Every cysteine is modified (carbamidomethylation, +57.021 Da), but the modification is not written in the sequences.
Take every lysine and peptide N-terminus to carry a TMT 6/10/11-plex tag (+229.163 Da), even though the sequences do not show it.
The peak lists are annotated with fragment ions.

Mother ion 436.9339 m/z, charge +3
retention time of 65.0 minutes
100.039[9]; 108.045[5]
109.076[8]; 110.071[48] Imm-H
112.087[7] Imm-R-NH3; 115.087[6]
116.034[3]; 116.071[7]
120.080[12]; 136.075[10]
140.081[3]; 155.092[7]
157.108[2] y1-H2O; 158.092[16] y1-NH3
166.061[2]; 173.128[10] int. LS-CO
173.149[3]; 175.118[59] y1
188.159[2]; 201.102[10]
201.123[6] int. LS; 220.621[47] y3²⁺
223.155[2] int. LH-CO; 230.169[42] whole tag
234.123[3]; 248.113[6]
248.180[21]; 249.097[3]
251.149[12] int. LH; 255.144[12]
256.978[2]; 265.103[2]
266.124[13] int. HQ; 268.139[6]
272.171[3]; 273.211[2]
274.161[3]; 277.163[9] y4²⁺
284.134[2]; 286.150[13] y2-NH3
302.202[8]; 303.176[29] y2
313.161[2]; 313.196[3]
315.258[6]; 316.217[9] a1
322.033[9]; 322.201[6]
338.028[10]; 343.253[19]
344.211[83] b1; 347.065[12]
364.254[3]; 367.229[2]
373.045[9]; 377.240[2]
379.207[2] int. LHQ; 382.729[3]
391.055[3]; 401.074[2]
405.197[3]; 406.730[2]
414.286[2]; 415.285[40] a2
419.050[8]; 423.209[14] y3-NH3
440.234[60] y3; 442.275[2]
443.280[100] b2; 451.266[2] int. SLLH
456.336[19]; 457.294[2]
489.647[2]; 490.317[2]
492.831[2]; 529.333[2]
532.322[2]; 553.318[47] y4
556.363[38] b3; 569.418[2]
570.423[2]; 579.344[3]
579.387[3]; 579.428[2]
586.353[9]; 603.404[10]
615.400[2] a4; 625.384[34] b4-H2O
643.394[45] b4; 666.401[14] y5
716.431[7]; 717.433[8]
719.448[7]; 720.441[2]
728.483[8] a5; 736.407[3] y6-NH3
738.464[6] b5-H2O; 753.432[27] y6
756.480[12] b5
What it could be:
#1 NVLSLLHQR, near certain
PTMs: only the fixed ones
Theoretical neutral mass: 1307.7877 Da
Error: -5.9 ppm
Matched intensity: 71%
Cleavages seen: 8 of 8
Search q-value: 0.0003
Observed mass: 1307.780 Da
Residues the ladder does not order: none

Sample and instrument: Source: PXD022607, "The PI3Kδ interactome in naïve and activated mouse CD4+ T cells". Origin (species): Mus musculus. Conditions of this sample: material: CD4+ T cell blasts; extract: streptavidin affinity purification; mixed: p110δ-AviTag vs control pull-down, unstimulated vs TCR-stimulated. The protease used was trypsin. Measured on Q Exactive Plus (HCD).